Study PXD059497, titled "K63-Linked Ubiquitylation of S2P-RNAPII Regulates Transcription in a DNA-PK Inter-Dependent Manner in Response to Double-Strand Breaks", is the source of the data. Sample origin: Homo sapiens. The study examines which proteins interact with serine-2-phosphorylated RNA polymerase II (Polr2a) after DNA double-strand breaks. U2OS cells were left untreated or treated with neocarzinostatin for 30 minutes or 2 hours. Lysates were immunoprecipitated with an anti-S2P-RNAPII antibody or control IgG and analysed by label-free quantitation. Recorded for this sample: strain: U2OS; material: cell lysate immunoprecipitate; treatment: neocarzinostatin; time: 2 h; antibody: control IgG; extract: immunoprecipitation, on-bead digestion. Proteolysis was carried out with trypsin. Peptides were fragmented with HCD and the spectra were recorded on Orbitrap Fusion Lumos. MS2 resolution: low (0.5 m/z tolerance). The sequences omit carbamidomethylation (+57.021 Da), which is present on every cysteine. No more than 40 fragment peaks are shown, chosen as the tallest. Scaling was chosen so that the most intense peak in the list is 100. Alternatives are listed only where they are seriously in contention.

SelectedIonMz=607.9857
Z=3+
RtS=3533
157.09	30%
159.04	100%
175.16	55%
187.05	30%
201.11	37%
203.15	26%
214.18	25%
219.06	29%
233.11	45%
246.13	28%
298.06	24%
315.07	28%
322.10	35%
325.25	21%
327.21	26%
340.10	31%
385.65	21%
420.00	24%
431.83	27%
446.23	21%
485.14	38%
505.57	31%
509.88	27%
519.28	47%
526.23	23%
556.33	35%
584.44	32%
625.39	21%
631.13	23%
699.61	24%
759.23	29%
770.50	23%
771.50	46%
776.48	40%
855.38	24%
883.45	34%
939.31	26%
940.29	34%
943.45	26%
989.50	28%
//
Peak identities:
  157.09 y1-H2O
  159.04 immonium W
  175.16 y1
  385.65 b6^2
  420.00 y3
  485.14 b4
  519.28 y4
  584.44 b5
  759.23 b12^2 or y6-NH3
  770.50 b6
  776.48 y6
  883.45 b7
  939.31 y7
Match: SRIQVWLYEQVNMR, firm, 99%
Modified residues: none
Elemental formula: C81H128N24O22S
Calculated mass: 1820.9356 Da
Mass error: -0.2 ppm
Intensity explained: 39%
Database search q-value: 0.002
Organism: Homo sapiens
Neutral mass: 1820.935 Da
Order not shown by the fragments: S1-Q4, E9-Q10, N12-M13